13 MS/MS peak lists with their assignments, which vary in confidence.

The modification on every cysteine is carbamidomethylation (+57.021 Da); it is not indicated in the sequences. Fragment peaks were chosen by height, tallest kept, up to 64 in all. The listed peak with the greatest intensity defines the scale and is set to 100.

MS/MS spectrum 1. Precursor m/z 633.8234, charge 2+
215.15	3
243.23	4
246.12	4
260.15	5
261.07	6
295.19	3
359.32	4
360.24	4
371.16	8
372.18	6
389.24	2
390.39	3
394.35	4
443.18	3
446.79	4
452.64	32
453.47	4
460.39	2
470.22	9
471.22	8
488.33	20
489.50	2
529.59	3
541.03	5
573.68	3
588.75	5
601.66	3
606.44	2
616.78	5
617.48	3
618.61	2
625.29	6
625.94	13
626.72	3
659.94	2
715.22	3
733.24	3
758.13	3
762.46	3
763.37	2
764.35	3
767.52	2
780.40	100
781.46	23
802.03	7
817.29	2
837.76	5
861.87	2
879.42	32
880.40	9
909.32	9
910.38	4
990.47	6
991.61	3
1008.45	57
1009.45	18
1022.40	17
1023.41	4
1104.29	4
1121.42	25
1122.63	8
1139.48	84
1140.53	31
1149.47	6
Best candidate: unassigned

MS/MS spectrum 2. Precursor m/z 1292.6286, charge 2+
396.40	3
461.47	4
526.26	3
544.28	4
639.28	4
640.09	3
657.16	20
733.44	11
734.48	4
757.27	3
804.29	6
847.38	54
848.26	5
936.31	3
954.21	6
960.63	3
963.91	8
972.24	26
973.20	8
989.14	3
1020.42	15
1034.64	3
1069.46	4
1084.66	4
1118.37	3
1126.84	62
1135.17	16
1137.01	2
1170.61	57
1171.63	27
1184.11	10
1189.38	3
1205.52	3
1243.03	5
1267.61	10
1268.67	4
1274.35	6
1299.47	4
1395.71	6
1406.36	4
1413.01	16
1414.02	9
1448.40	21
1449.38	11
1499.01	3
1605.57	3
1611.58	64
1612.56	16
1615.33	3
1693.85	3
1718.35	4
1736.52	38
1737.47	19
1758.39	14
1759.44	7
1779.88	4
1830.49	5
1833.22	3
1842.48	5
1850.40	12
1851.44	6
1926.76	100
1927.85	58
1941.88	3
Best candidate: no reliable match

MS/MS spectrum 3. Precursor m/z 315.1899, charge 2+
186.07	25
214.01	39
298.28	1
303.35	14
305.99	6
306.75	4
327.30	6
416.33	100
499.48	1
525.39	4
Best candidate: AAALGAR
Assignment confidence: 40%
Competing matches: GGVLGAR, 10%; GGVIGAR, 10%; anything else, 40%
Assigned peaks, assuming the first: 416.33 y4 | 214.01 b3 | 186.07 a3 | 303.35 y3 | 327.30 b4

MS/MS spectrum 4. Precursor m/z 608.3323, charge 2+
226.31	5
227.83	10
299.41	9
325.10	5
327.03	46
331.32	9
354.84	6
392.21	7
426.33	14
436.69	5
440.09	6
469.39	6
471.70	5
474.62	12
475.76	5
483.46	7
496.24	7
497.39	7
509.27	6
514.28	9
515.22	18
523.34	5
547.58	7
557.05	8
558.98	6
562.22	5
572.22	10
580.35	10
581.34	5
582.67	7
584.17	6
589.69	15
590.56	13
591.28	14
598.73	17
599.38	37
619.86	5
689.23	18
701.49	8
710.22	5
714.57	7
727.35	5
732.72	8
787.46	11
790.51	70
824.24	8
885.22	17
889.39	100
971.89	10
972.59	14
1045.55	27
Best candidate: VAGVVTSSPSPSK
Assignment confidence: 98%
Assigned peaks: 889.39 y9 | 790.51 y8 | 327.03 b4 | 599.38 p-H2O++ | 1045.55 y11 | 689.23 y7 | 515.22 y5 | 885.22 b10 | 426.33 b5 | 227.83 b3 | 514.28 y11-H2O++ | 331.32 y3 | 701.49 b8 | 558.98 y12++ | 584.17 y6-H2O | 509.27 b6-H2O | 523.34 y11++

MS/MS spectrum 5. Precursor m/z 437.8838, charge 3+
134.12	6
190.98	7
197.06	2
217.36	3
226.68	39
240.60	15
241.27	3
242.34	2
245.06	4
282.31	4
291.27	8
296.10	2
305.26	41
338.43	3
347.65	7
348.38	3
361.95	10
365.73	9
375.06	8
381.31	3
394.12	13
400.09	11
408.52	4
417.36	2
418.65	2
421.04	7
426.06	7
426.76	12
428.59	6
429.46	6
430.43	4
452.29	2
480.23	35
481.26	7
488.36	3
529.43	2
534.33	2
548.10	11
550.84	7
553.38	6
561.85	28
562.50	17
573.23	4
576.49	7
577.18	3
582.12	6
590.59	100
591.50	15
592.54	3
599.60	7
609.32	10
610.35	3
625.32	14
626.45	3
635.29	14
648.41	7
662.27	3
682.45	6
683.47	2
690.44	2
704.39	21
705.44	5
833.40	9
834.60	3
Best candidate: none found

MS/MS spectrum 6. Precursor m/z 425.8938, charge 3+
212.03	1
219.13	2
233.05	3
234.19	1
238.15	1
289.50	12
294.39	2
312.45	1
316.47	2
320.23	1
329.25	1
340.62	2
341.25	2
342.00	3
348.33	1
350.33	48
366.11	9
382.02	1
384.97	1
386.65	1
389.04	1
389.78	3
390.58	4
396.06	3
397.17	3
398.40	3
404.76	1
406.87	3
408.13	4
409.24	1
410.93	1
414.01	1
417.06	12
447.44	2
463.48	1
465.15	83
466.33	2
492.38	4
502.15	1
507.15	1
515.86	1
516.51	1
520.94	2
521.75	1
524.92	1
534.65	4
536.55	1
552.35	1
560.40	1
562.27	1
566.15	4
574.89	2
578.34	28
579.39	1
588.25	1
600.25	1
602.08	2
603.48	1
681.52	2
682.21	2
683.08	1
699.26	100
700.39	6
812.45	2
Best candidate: RLASDGVDDLSK
Assignment confidence: 55%
Competing matches: anything else, 45%
Assigned peaks: 699.26 b7 | 465.15 b9++ | 350.33 b7++ | 289.50 y5++ | 700.39 b7 M+1

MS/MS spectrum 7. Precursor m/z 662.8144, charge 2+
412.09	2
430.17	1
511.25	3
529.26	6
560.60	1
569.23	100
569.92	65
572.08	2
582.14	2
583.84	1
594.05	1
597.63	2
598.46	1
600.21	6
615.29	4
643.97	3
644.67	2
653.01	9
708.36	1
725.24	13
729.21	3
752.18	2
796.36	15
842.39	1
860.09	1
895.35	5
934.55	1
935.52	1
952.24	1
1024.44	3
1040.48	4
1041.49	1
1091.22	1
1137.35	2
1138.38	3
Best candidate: SAAAEVAPYCASK
Assignment confidence: 99%
Assigned peaks: 796.36 y7 | 725.24 y6 | 600.21 b7 | 529.26 b6 | 895.35 y8 | 511.25 b6-H2O | 1024.44 y9 | 582.14 b7-H2O

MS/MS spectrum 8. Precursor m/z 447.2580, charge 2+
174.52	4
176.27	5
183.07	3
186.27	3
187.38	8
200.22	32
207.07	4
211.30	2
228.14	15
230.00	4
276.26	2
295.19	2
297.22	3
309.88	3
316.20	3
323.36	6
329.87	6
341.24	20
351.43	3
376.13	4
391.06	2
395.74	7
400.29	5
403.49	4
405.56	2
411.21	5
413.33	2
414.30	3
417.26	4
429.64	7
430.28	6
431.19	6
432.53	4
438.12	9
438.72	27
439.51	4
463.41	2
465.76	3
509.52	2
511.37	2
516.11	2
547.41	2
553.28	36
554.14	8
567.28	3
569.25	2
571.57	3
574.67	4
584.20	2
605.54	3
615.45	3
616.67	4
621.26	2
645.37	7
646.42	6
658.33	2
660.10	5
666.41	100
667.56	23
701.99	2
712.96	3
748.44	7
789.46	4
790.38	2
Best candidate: unassigned

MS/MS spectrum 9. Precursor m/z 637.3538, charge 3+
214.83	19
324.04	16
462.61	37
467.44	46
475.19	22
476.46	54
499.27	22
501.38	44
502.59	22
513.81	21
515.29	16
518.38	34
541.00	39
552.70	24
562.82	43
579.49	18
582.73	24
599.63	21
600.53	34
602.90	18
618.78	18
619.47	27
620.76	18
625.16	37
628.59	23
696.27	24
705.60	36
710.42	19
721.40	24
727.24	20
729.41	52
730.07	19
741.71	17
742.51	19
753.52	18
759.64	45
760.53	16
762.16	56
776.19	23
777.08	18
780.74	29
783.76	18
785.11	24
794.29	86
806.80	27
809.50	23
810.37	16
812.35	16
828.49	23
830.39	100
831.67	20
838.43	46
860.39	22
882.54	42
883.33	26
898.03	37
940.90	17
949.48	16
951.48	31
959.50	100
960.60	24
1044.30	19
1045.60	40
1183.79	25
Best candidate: [Gln->pyro-Glu]-QLVEKEKIEAEELLQK
Assignment confidence: 99%
Assigned peaks: 959.50 y8 | 830.39 y7 | 794.29 y13++ | 762.16 b13++ | 476.46 b8++ | 729.41 y12++ | 838.43 b7 | 467.44 b8-H2O++ | 759.64 y6 | 501.38 y4 | 562.82 y14+++ | 882.54 b15++ | 541.00 b9++ | 705.60 b12++ | 600.53 y15+++ or y10++ | 951.48 b8 | 960.60 y8 M+1 | 809.50 b14-H2O++ | 710.42 b6 | 760.53 y6 M+1 | 324.04 b3 | 812.35 y7-H2O

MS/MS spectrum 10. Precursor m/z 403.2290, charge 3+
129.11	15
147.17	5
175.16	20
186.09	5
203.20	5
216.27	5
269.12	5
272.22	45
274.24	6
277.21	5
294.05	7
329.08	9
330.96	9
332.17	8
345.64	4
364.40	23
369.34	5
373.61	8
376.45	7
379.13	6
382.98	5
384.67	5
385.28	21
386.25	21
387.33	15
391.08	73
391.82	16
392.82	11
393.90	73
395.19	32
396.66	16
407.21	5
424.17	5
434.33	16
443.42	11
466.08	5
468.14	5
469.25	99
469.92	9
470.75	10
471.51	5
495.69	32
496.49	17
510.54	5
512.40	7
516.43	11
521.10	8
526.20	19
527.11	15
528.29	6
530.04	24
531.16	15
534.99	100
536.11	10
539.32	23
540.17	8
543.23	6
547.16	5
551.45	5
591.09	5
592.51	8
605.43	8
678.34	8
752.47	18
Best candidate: HKRLHLEM[Oxidation]K
Assignment confidence: 60%
Competing matches: anything else, 40%
Assigned peaks: 393.90 y6++ | 129.11 y1-H2O | 294.05 y2 | 147.17 y1

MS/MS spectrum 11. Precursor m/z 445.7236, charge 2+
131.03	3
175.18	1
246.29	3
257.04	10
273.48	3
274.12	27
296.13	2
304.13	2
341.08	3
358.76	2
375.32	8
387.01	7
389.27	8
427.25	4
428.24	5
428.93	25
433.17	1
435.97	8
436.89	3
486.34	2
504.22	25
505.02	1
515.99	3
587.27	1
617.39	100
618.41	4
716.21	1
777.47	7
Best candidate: LCLEAER
Assignment confidence: 95%
Assigned peaks: 617.39 y5 | 274.12 b2 | 504.22 y4 | 257.04 b2-NH3 | 389.27 y6++ | 375.32 y3 | 387.01 b3 | 777.47 y6 | 618.41 y5 M+1 | 246.29 a2 | 304.13 y2 | 175.18 y1 | 587.27 b5

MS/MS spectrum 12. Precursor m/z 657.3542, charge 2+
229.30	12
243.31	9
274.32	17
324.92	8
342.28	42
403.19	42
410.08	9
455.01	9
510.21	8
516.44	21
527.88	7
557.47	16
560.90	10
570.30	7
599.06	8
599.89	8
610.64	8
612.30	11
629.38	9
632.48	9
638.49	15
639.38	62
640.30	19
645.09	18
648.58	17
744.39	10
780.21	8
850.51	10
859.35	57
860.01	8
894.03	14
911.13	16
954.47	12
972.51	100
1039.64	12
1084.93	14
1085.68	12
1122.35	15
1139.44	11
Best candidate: NNILDDLLEVR
Assignment confidence: 99%
Assigned peaks: 972.51 y8 | 859.35 y7 | 342.28 b3 | 403.19 y3 | 516.44 y4 | 648.58 p-H2O++ | 274.32 y2 | 954.47 y8-H2O | 229.30 b2 | 1139.44 b10 | 612.30 y5-NH3 | 744.39 y6 | 455.01 b4 | 629.38 y5 | 570.30 b5

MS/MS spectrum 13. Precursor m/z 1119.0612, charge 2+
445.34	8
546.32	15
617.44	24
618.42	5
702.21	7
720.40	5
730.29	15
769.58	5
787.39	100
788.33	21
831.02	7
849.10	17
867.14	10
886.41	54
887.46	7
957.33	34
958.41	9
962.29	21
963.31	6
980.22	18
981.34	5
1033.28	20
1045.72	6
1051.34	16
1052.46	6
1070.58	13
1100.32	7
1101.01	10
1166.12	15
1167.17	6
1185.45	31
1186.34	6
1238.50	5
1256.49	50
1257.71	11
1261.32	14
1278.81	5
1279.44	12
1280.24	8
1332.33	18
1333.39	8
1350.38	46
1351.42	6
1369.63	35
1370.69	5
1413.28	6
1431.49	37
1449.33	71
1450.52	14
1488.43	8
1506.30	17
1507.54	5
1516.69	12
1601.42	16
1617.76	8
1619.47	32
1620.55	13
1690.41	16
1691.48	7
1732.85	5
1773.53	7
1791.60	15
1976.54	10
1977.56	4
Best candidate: no peptide assigned

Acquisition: Origin (species): Oryza sativa. Enzyme used for proteolysis: trypsin. These spectra were measured on LTQ Orbitrap. MS2 resolution: low (0.5 m/z tolerance).